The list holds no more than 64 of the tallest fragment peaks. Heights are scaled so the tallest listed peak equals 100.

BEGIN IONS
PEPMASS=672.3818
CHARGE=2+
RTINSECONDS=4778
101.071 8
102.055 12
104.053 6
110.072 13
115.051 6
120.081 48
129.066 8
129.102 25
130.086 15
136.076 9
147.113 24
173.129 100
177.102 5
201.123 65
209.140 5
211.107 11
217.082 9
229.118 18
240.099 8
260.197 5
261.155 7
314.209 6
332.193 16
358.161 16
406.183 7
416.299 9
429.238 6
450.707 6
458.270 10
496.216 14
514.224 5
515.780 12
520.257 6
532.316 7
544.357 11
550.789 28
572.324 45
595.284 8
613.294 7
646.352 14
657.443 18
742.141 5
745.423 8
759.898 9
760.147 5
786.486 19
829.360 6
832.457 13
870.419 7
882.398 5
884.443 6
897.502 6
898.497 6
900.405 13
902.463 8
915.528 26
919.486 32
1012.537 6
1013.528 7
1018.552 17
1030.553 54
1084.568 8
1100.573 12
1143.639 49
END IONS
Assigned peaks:
y1 +K 147.113
y2 +L 260.197
y3 +R 416.299
y4 +Q 544.357
y5 +L 657.443
y6 +E 786.486
y7 +E 915.528
y7(2+) 458.270
y8 +D 1030.553
y8(2+) 515.780
y9 +L 1143.639
y9(2+) 572.324
b2 +SI 201.123
b3 +L 314.209
b4 +D 429.238
b9 1084.568
y1-H2O 129.102
y1-NH3 130.086
y7-NH3 898.497
y8-H2O 1012.537
y8-NH3 1013.528
a2 173.129
int. LD 229.118
int. LDE 358.161
Q immonium 101.071
E immonium 102.055
Proposed sequence: SILDEELQRLK
Probability: 99%
Calculated mass: 1342.7456 Da
Matched intensity: 59%
Cleavages seen: 9 of 10
Observed mass: 1342.749 Da
Probable second peptide in the scan: EQANAVSEAVVSSVNTVANK (3+, m/z 673.01): y2 261.155, y3 332.193, b5 514.224, b6 613.294, y6 646.352, y7 745.423, y8 832.457, b9 900.405, y9 919.486, y10 1018.552

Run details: The sample was taken from Mus musculus. The sample: strain: C57BL/10J; extract: SDS lysate, MED FASP LysC and trypsin digest. Proteins were proteolysed with trypsin. Measured on Q Exactive HF (HCD).